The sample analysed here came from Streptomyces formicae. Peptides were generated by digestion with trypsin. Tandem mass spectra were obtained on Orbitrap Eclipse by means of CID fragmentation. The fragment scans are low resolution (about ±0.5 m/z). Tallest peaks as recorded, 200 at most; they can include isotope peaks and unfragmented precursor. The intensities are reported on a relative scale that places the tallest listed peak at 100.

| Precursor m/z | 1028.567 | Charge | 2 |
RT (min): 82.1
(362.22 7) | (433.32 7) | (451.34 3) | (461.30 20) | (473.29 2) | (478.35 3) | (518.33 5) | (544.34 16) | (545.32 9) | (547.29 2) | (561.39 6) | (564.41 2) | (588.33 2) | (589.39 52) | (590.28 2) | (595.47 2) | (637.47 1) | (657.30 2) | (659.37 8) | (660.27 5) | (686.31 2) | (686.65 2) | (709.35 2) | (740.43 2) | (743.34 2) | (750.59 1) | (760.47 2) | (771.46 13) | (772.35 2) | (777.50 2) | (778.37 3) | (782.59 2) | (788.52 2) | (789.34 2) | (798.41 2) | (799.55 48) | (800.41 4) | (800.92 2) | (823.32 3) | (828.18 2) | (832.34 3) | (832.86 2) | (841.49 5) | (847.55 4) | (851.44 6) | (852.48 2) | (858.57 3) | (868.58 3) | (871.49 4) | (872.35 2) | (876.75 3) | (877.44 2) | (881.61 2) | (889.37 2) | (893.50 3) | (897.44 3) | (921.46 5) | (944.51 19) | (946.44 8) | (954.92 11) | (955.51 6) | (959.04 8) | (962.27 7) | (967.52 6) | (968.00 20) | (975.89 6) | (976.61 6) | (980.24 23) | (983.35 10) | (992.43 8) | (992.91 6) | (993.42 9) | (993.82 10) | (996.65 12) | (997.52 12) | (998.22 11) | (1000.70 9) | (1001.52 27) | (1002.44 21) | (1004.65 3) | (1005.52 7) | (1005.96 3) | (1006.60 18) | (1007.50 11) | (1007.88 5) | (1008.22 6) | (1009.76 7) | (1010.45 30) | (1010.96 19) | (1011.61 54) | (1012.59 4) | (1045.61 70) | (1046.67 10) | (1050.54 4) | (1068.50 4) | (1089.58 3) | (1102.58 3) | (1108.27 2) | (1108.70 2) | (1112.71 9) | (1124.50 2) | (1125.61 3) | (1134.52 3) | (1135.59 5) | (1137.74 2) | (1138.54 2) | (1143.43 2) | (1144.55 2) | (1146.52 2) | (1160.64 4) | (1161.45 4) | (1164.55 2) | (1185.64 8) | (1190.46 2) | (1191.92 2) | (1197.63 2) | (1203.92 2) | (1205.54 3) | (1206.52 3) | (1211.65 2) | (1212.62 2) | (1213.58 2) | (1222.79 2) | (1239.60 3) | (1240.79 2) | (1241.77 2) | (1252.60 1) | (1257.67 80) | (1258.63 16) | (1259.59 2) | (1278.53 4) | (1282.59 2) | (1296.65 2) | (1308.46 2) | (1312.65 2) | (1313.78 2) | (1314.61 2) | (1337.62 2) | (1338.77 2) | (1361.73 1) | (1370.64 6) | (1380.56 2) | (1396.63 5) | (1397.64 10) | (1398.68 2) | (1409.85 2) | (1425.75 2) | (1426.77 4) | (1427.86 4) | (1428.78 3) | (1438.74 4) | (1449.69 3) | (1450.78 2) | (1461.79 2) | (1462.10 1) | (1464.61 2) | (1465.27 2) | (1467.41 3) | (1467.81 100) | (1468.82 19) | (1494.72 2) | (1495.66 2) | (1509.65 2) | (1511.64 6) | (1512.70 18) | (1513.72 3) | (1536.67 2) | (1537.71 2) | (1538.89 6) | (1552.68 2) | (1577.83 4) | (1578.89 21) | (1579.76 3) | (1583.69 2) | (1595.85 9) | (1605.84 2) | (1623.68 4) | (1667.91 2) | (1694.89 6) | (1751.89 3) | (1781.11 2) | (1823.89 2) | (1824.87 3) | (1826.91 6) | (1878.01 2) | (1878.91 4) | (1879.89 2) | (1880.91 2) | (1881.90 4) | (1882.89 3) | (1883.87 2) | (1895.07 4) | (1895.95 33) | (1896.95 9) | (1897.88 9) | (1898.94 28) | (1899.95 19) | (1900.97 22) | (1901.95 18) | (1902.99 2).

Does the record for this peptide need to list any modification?
Yes, the peptide has a TMTpro tag on the N-terminus.

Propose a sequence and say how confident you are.
#1 (+304.21)-GVQPLPDTPSLEELTR (prob. 0.99)

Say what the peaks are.
362.22 is b1, 433.32 is a2, 461.30 is b2, 518.33 is y4, 561.39 is a3, 589.39 is b3, 590.28 is b3 iso1, 760.47 is y6, 771.46 is a5, 799.55 is b5, 800.41 is b5 iso1, 847.55 is y7, 868.58 is a6, 944.51 is y8, 1011.61 is b7, 1012.59 is b7 iso1, 1045.61 is y9, 1046.67 is y9 iso1, 1112.71 is b8, 1160.64 is y10, 1239.60 is y11-H2O, 1240.79 is y11-H2O iso1, 1257.67 is y11, 1258.63 is y11 iso1, 1409.85 is b11, 1449.69 is y13-H2O, 1467.81 is y13, 1468.82 is y13 iso1, 1538.89 is b12, 1577.83 is y14-H2O, 1578.89 is y14-NH3, 1579.76 is y14-NH3 iso1, 1595.85 is y14, 1667.91 is b13, 1694.89 is y15, 1781.11 is b14

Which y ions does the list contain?
y4, y6, y7, y8, y9, y10, y11, y13, y14 and y15.

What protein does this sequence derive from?
VWFA domain-containing protein (KY5_2877c, A0A291Q8T5), residues 478 to 493.

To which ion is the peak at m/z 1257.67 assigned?
The ion y11 gives the peak at m/z 1257.67; it corresponds to the last 11 residues (PDTPSLEELTR), charge 1+.